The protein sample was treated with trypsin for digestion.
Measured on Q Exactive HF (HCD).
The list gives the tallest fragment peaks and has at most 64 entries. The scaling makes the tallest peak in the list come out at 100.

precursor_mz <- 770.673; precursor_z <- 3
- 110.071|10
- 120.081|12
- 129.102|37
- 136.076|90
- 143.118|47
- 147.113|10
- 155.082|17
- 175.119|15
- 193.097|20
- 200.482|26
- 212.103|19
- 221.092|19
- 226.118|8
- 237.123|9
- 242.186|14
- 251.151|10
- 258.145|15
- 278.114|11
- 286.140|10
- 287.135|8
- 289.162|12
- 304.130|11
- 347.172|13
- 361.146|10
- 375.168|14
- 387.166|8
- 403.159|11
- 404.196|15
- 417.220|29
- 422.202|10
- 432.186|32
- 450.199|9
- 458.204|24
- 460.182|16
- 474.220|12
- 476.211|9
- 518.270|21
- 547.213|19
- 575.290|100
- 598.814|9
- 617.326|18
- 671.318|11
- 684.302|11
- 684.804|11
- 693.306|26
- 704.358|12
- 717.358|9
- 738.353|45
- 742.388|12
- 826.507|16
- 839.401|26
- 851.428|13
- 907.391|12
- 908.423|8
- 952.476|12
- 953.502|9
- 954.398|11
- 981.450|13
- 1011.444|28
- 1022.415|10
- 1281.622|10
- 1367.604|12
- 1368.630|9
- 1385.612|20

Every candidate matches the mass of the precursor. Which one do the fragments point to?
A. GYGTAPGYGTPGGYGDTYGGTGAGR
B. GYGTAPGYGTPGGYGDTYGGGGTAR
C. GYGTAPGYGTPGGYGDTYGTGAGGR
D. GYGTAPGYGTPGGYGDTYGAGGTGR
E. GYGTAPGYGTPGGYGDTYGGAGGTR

The answer is C, GYGTAPGYGTPGGYGDTYGTGAGGR.

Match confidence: 99%
Ions assigned: y1 = 175.119, y3 = 289.162, y5 = 417.220, y6 = 518.270, y7 = 575.290, y8 = 738.353, y9 = 839.401, y11 = 1011.444, y15 = 1385.612, y15++ = 693.306, b2 = 221.092, b3 = 278.114, b5 = 450.199, y15-H2O = 1367.604, y15-H2O++ = 684.302, b4-H2O = 361.146, b5-H2O = 432.186, b10-H2O = 907.391, a2 = 193.097, a5 = 422.202, internal PG = 155.082, internal PGG = 212.103, internal APG = 226.118, internal GTGA = 287.135, internal PGYG = 375.168, internal PGYGT = 476.211, internal PGGYGD = 547.213, Y immonium = 136.076, y15-H2O++ M+1 = 684.804